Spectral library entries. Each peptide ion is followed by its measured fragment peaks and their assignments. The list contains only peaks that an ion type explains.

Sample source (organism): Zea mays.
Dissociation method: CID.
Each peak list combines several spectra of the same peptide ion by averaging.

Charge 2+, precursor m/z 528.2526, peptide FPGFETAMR
217.131	2	a2
289.129	3	y2-NH3
306.154	3	y2
377.192	3	y3
421.217	5	a4
431.186	3	PGFE internal
445.706	3	y8-H2O++
449.212	1	b4
454.711	56	y8++
478.237	20	y4
578.250	2	b5
589.271	5	y5-H2O
603.270	2	PGFETA internal
607.278	29	y5
679.304	1	b6
750.333	1	b7
754.343	29	y6
793.355	4	y7-H2O
794.341	2	y7-NH3
811.365	100	y7
890.412	2	y8-H2O
891.392	1	y8-NH3
908.416	32	y8
How sure: 0.99

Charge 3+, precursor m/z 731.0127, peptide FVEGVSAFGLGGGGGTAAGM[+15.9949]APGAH
363.163	8	SAFG internal
381.181	29	y4
433.201	9	b4
452.219	34	y5
532.272	19	b5
592.279	22	y7-CH4SO
599.250	10	y6
619.297	11	b6
640.284	7	y16-H2O++
649.295	11	y16++
656.275	100	y7
663.312	17	y8-CH4SO
677.803	22	y17++
727.309	78	y8
728.321	20	y8 M+1
734.350	21	y9-CH4SO
742.329	12	y18-H2O++
798.349	65	y9
837.410	9	b8
866.432	10	a9
876.416	7	b9-H2O
894.423	23	b9
899.407	15	y10
949.431	8	y12-CH4SO
956.418	8	y11
1166.463	9	y15-H2O
1167.477	10	y15-H2O M+1
How sure: 0.99

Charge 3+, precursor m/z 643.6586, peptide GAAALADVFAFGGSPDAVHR
271.134	17	b4
347.681	9	y6++
356.222	11	a5
384.220	12	b5
482.277	16	y4
597.298	9	y5
630.802	19	y12++
694.353	79	y6
737.844	18	y14++
773.365	27	y15++
781.384	26	y7
829.905	23	y16++
838.405	32	y8
856.422	9	y17-H2O++
895.426	100	y9
900.943	8	y18++
1042.498	58	y10
1113.531	37	y11
1260.592	13	y12
How sure: 0.99

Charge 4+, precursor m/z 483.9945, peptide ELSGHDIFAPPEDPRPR
215.134	7	a2
263.162	50	y4++
272.166	15	y2
282.114	9	SGH internal
310.109	10	GHD internal
397.140	26	SGHD internal
433.721	37	y7++
473.732	10	y8-NH3++
482.245	75	y8++
506.227	16	b5-H2O
508.291	27	y4-NH3
517.763	20	y9++
525.317	100	y4
564.273	9	y15+++
591.295	14	y10++
621.253	92	b6-H2O
623.310	12	y5-NH3
639.263	22	b6
705.353	11	y12++
724.347	9	a7
734.336	66	b7-H2O
752.350	22	b7
769.387	10	y6
849.409	15	y7-NH3
866.436	41	y7
881.403	33	b8-H2O
899.409	12	b8
952.436	11	b9-H2O
963.485	12	y8
How sure: 0.99